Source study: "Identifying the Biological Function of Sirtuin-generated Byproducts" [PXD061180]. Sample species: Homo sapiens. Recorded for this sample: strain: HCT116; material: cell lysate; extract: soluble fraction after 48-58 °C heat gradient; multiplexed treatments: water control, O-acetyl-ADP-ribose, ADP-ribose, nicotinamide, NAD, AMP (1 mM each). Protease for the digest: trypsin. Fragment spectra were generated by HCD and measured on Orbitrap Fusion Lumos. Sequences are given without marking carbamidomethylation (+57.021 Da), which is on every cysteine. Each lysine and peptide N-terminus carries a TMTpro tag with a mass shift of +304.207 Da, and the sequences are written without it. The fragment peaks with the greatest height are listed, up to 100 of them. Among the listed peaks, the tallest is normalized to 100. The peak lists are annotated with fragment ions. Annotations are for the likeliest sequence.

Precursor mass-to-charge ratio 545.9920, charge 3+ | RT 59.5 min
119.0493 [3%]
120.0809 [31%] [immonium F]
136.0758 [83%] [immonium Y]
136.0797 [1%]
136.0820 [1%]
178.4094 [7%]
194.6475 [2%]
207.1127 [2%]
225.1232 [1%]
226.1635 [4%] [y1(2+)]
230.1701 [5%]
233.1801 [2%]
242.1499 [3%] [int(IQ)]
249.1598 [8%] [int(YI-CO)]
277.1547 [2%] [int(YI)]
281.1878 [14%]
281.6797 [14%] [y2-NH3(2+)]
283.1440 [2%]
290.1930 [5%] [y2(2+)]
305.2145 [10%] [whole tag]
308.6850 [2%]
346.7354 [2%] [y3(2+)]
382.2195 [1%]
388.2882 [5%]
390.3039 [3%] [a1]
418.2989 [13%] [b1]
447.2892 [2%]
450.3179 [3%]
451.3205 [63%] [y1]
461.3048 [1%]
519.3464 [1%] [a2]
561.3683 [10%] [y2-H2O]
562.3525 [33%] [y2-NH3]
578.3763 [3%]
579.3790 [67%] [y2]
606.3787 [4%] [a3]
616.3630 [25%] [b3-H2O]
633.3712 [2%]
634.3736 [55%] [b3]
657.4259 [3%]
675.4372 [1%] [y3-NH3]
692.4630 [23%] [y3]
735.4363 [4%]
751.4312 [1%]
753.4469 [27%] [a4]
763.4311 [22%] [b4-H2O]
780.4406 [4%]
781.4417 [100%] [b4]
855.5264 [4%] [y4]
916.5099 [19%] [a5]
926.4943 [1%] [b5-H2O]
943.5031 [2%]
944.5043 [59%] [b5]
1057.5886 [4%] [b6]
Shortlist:
#1 LESFYIQK: 0.99
Chemical formula: C65[13C]14H124N12[15N]4O20
Theoretical neutral mass: 1634.9529 Da
Precursor mass error: +0.8 ppm
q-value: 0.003
Neutral mass: 1634.954 Da
Residues the ladder does not order: E2-S3